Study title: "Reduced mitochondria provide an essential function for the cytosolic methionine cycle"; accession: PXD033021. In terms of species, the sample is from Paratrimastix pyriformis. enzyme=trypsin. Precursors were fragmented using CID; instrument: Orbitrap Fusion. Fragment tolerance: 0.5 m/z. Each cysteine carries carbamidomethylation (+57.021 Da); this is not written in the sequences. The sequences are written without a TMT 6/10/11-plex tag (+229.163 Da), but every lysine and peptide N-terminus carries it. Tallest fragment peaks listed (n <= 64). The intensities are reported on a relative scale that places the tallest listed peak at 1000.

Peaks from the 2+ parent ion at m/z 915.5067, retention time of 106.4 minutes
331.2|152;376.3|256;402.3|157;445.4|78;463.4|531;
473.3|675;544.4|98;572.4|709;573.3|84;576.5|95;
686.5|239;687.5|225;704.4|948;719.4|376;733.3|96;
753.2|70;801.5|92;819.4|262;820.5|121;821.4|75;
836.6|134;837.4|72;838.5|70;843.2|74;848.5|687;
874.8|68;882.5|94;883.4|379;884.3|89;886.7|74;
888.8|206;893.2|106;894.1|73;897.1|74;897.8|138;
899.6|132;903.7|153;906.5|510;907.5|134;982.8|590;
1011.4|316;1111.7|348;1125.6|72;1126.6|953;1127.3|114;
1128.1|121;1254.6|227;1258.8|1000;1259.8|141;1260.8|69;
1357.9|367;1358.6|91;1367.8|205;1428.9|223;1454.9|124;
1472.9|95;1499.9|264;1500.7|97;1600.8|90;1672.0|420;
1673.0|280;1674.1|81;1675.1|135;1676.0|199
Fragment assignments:
- 376.3: y1 +K
- 463.4: y2 +S
- 576.5: y3 +I
- 704.4: y4 +Q
- 819.4: y5 +D
- 982.8: y6 +Y
- 1111.7: y7 +E
- 1258.8: y8 +F
- 1357.9: y9 +V
- 1428.9: y10 +A
- 1499.9: y11 +A
- 331.2: b1 +T
- 402.3: b2 +A
- 473.3: b3 +A
- 572.4: b4 +V
- 719.4: b5 +F
- 848.5: b6 +E
- 1011.4: b7 +Y
- 1126.6: b8 +D
- 1254.6: b9 +Q
- 1367.8: b10 +I
- 1454.9: b11 +S
- 686.5: y4-H2O
- 801.5: y5-H2O
- 544.4: a4
- 906.5: parent-H2O 2+
- 573.3: b4 13C
- 820.5: y5 13C
- 1259.8: y8 13C
- 1500.7: y11 13C
Sequence: TAAVFEYDQISK
Probability correct: 0.99
Modified residues: only the fixed ones | Calculated monoisotopic mass: 1828.9977 Da | Error: +0.6 ppm | Explained intensity: 71% | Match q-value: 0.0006 | Neutral mass: 1828.999 Da | Residues whose order the peaks leave open: none